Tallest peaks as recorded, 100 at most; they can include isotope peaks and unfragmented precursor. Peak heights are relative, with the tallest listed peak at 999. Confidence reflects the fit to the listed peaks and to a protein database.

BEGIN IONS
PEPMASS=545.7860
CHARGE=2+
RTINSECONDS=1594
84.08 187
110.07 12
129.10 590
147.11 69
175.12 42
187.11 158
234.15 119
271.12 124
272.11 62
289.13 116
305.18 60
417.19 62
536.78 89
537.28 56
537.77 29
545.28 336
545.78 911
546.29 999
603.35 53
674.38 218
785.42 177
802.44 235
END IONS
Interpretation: C[Carbamidomethyl]KQAGQLASK
Est. probability: 99%
Runners-up: -
Modifications: carbamidomethylation on C1
Molecular formula: C44H79N15O15S
Mass error: -2.4 ppm
Cleavages seen: 6 of 9
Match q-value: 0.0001
Protein match: L-threonine aldolase (ltaE, Q88R13)
Protein's organism: Pseudomonas putida
Ions assigned: y1 = 147.11 | y2 = 234.15 | y3 = 305.18 | y6 = 603.35 | y7 = 674.38 | y8 = 802.44 | b2 = 289.13 | b3 = 417.19 | y1-H2O = 129.10 | y8-NH3 = 785.42 | b2-H2O = 271.12 | b2-NH3 = 272.11 | prec-H2O^2 = 536.78 | prec^2 = 545.78 | K-NH3 immonium = 84.08

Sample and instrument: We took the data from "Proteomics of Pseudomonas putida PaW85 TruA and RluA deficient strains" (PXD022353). The origin of the sample is Pseudomonas putida KT2440. Experimental condition: strain: PaW85 (KT2440 isogenic); material: whole cells; genotype: truA deletion; medium: M9 glucose + casamino acids; time: mid-log phase. The digest was prepared with trypsin. Spectra from LTQ Orbitrap XL.